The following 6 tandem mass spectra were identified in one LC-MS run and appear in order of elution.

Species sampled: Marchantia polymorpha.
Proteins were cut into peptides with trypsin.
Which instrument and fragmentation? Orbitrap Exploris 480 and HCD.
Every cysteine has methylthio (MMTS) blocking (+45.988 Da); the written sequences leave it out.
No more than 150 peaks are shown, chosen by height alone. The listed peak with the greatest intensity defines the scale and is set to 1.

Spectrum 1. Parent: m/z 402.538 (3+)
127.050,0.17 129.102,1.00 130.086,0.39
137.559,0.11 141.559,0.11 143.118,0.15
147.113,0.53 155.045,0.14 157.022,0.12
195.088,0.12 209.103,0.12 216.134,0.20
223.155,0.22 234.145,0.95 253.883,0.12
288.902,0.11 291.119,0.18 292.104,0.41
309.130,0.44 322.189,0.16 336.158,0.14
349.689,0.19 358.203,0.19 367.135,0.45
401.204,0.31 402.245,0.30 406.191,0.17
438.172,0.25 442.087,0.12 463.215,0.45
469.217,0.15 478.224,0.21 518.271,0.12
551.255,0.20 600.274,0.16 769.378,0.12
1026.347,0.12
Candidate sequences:
1. GNHILAHGGDSK, confident, 99%
Peak assignments:
- y1-H2O, 129.102
- y1-NH3, 130.086
- y1, 147.113
- b2-NH3, 155.045
- y4-NH3²⁺, 195.088
- int. AH, 209.103
- y2-H2O, 216.134
- y2, 234.145
- b3-H2O, 291.119
- b3-NH3, 292.104
- b3, 309.130
- int. LAH, 322.189
- y7²⁺, 336.158
- int. HGGD, 367.135
- y4, 406.191
- y5, 463.215
- b10-NH3²⁺, 478.224
- b5-NH3, 518.271
- y6, 600.274

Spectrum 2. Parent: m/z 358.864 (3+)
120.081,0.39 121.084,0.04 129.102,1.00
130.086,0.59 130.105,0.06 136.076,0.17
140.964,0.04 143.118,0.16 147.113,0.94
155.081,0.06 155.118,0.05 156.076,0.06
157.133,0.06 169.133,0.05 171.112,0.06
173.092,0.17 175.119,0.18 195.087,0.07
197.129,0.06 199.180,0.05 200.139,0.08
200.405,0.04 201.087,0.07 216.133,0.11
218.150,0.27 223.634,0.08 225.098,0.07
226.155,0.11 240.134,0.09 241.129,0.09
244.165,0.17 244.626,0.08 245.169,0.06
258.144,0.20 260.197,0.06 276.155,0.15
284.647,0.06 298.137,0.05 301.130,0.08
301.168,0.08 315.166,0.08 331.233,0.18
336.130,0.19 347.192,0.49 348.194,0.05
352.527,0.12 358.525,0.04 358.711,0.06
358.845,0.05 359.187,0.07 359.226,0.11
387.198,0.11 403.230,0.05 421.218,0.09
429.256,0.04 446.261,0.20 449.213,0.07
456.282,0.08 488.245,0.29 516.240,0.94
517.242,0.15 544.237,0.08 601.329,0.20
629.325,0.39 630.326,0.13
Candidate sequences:
1. TREELVAEK, confident, 99%
Peak assignments:
- y1-H2O, 129.102
- y1-NH3, 130.086
- y1-H2O iso1, 130.105
- int. VA-CO, 143.118
- y1, 147.113
- int. VA, 171.112
- int. AE-CO, 173.092
- int. AE, 201.087
- y4²⁺, 223.634
- b2-NH3, 241.129
- y2-H2O, 258.144
- y2, 276.155
- b5²⁺, 315.166
- y3, 347.192
- y3 iso1, 348.194
- b3, 387.198
- y4, 446.261
- a4, 488.245
- b4, 516.240
- b4 iso1, 517.242
- a5, 601.329
- b5, 629.325
- b5 iso1, 630.326

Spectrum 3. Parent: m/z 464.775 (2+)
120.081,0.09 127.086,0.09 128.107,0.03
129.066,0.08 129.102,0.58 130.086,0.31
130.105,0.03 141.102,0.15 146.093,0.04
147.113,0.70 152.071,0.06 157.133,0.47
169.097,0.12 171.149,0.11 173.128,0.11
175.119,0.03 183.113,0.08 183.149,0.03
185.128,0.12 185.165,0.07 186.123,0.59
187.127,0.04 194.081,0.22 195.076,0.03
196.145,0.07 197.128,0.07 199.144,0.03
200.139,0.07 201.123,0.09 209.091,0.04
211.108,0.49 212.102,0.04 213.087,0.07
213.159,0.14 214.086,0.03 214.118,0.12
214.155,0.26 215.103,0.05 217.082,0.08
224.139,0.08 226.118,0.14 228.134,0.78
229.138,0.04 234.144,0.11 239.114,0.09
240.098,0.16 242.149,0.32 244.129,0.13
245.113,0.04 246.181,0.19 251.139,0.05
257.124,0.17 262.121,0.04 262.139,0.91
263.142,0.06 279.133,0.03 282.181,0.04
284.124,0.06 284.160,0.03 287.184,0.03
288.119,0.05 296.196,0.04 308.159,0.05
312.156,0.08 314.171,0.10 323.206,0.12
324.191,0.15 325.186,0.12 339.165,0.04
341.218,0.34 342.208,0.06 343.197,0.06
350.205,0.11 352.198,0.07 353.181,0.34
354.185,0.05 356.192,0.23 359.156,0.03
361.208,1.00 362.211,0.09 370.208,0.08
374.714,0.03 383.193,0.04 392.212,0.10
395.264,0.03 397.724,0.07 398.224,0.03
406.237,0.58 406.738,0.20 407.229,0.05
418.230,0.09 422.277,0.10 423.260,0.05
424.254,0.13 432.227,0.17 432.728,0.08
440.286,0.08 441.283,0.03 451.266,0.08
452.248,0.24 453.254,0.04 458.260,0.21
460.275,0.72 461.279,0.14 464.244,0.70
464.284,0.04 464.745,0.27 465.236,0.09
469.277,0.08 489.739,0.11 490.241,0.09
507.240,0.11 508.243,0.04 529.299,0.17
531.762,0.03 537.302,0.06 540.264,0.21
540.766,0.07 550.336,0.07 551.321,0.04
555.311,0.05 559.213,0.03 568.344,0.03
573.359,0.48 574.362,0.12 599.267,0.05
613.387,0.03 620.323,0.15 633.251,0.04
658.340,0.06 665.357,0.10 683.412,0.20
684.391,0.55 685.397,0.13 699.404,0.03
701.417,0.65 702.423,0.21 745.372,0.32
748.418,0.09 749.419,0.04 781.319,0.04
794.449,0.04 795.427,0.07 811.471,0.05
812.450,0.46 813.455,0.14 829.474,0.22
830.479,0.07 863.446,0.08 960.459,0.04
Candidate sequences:
1. VQQIVVDK, confident, 99%
Peak assignments:
- y1-H2O, 129.102
- y1-NH3, 130.086
- y1-H2O iso1, 130.105
- y1, 147.113
- int. VV-CO, 171.149
- int. IV-CO, 185.165
- int. VV, 199.144
- a2, 200.139
- b2-NH3, 211.108
- int. IV, 213.159
- int. QI-CO, 214.155
- int. VD, 215.103
- b2, 228.134
- b2 iso1, 229.138
- int. QI, 242.149
- y2-H2O, 244.129
- y2-NH3, 245.113
- int. QQ, 257.124
- y2, 262.139
- y2 iso1, 263.142
- y5²⁺, 287.184
- int. VVD, 314.171
- b3-NH3, 339.165
- int. QIV, 341.218
- y6-H2O²⁺, 342.208
- y3-H2O, 343.197
- b3, 356.192
- y3, 361.208
- y3 iso1, 362.211
- int. QQI, 370.208
- y7-H2O²⁺, 406.237
- y7-H2O²⁺ iso1, 406.738
- int. QIVV, 440.286
- a4, 441.283
- b4-H2O, 451.266
- b4-NH3, 452.248
- b4-NH3 iso1, 453.254
- y4, 460.275
- y4 iso1, 461.279
- b4, 469.277
- b5-H2O, 550.336
- b5-NH3, 551.321
- b5, 568.344
- y5, 573.359
- y5 iso1, 574.362
- y6-H2O, 683.412
- y6-NH3, 684.391
- y6-NH3 iso1, 685.397
- y6, 701.417
- y6 iso1, 702.423
- y7-H2O, 811.471
- y7-NH3, 812.450
- y7-NH3 iso1, 813.455
- y7, 829.474
- y7 iso1, 830.479
Probable co-eluting peptide: ALSEAPDVK (2+, m/z 465.25): b2 185.128, y2 246.181, y4 458.260, y5 529.299, y6 658.340, y7 745.372

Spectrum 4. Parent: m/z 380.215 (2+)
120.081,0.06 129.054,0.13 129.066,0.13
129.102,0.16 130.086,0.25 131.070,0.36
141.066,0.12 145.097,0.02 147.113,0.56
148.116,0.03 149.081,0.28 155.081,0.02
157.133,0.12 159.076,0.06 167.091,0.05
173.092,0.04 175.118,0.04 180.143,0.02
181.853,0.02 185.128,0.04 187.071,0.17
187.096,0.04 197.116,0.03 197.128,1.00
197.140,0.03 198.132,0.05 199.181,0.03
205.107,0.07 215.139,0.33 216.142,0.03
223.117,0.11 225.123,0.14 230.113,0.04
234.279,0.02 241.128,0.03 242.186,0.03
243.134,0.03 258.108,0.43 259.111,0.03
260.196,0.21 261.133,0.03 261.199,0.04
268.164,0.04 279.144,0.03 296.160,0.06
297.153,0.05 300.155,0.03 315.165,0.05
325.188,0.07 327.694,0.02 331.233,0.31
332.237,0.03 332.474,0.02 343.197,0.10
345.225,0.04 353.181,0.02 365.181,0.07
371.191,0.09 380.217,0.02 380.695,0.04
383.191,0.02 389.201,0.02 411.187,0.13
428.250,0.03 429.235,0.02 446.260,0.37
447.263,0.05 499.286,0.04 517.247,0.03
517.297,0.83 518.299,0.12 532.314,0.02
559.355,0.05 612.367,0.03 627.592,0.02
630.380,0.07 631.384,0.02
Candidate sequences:
1. ELADAIK, confident, 99%
Peak assignments:
- y1-H2O, 129.102
- y1-NH3, 130.086
- y1, 147.113
- y1 iso1, 148.116
- int. LA-CO, 157.133
- int. AD-CO, 159.076
- int. LA, 185.128
- int. AD, 187.071
- a2, 215.139
- a2 iso1, 216.142
- b2-H2O, 225.123
- y2-H2O, 242.186
- b2, 243.134
- int. ADA, 258.108
- int. ADA iso1, 259.111
- y2, 260.196
- y2 iso1, 261.199
- b3-H2O, 296.160
- int. LAD, 300.155
- y3, 331.233
- y3 iso1, 332.237
- int. LADA, 371.191
- p²⁺, 380.217
- b4-H2O, 411.187
- y4-H2O, 428.250
- y4-NH3, 429.235
- y4, 446.260
- y4 iso1, 447.263
- y5-H2O, 499.286
- y5, 517.297
- y5 iso1, 518.299
- y6-H2O, 612.367
- y6, 630.380
- y6 iso1, 631.384

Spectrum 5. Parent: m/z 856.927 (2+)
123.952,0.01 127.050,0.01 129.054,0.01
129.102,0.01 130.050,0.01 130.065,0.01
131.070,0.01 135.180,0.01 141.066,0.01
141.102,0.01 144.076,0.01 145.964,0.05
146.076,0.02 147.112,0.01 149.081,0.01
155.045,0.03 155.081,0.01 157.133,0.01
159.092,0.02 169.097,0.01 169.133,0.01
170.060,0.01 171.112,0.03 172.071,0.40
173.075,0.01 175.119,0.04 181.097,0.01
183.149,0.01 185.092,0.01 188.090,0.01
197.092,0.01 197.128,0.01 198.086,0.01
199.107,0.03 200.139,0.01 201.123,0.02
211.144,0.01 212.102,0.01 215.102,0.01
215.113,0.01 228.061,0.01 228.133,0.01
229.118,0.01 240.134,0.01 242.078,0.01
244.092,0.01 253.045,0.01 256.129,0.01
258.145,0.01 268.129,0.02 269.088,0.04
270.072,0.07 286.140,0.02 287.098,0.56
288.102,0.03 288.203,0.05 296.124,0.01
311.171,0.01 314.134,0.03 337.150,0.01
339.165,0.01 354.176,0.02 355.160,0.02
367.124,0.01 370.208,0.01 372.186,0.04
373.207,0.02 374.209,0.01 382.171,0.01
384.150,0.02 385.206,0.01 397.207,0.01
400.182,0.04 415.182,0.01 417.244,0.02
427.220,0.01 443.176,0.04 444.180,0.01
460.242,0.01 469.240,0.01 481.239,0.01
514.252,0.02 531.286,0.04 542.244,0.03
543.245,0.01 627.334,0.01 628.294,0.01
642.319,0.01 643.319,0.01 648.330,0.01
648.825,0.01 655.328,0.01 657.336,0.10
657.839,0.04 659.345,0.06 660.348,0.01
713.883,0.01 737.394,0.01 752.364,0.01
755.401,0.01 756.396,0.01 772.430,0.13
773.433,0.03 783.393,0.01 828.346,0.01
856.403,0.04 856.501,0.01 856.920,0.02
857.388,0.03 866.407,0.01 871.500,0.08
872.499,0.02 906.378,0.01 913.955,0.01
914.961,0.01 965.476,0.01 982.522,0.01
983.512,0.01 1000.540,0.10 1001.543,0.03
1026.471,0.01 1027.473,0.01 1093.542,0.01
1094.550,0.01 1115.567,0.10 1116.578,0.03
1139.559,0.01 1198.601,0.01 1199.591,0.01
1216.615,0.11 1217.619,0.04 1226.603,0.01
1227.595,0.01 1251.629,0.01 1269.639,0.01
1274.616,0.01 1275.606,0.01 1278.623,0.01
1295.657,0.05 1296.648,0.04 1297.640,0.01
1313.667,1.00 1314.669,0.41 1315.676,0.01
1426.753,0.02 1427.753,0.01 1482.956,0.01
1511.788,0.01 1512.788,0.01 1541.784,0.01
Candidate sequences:
1. NGDIPTDEVLQNEIR, confident, 99%
Peak assignments:
- a2, 144.076
- b2-NH3, 155.045
- int. PT-CO, 171.112
- b2, 172.071
- b2 iso1, 173.075
- y1, 175.119
- int. PT-H2O, 181.097
- int. IP-CO, 183.149
- int. PT, 199.107
- int. DI-CO, 201.123
- int. IP, 211.144
- int. DI, 229.118
- int. NE, 244.092
- b3-H2O, 269.088
- b3-NH3, 270.072
- int. GDI, 286.140
- b3, 287.098
- b3 iso1, 288.102
- y2, 288.203
- int. PTD-H2O, 296.124
- int. PTD, 314.134
- a4, 372.186
- b4-H2O, 382.171
- b4, 400.182
- y3, 417.244
- int. DIPT, 427.220
- int. PTDE, 443.176
- int. PTDE iso1, 444.180
- y4, 531.286
- int. PTDEV, 542.244
- int. PTDEV iso1, 543.245
- y5-NH3, 642.319
- y5-NH3 iso1, 643.319
- y11-H2O²⁺, 648.330
- int. PTDEVL, 655.328
- y11²⁺, 657.336
- y11²⁺ iso1, 657.839
- y5, 659.345
- y5 iso1, 660.348
- y12²⁺, 713.883
- y6-NH3, 755.401
- y6, 772.430
- y6 iso1, 773.433
- p²⁺, 856.920
- y7, 871.500
- y7 iso1, 872.499
- y8-H2O, 982.522
- y8-NH3, 983.512
- y8, 1000.540
- y8 iso1, 1001.543
- y9, 1115.567
- y9 iso1, 1116.578
- y10-H2O, 1198.601
- y10, 1216.615
- y10 iso1, 1217.619
- y11-H2O, 1295.657
- y11, 1313.667
- y11 iso1, 1314.669
- y11 iso2, 1315.676
- y12, 1426.753
- y12 iso1, 1427.753
- y13, 1541.784

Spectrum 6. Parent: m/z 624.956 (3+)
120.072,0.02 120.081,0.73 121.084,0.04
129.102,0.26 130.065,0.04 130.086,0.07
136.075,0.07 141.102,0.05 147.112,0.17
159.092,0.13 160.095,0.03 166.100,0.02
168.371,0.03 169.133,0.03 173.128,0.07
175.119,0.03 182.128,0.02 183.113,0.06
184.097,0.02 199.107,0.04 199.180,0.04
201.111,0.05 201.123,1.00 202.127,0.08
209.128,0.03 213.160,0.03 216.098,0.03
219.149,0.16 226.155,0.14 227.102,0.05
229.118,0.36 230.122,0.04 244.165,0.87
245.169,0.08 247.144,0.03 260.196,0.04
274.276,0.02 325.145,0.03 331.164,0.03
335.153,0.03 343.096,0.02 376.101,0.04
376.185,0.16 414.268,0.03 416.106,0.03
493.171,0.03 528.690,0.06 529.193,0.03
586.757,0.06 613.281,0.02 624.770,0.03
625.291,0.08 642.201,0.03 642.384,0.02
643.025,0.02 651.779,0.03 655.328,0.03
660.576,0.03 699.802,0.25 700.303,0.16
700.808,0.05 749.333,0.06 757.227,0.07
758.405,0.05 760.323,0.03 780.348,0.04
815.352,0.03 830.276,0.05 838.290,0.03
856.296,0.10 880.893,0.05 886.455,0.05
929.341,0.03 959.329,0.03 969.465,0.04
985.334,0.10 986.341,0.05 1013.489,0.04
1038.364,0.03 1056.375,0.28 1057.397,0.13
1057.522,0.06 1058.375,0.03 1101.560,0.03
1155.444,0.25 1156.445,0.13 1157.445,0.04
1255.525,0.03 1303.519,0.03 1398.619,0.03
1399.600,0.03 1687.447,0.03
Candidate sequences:
1. DLFVPECHEDVEAVPK, confident, 99%
Peak assignments:
- Imm-F, 120.081
- Imm-F iso1, 121.084
- y1-H2O, 129.102
- y1-NH3, 130.086
- y1, 147.112
- int. PE-CO, 199.107
- a2, 201.123
- a2 iso1, 202.127
- int. FV-CO, 219.149
- y2-H2O, 226.155
- int. PE, 227.102
- b2, 229.118
- b2 iso1, 230.122
- y2, 244.165
- y2 iso1, 245.169
- int. FV, 247.144
- int. PEC, 376.101
- b3, 376.185
- y4, 414.268
- int. ECH, 416.106
- y10²⁺, 586.757
- int. PECHE, 642.201
- y6, 642.384
- y12²⁺, 699.802
- y12²⁺ iso1, 700.303
- y12²⁺ iso2, 700.808
- y13²⁺, 749.333
- int. PECHED, 757.227
- b14²⁺, 815.352
- y8, 886.455
- y12, 1398.619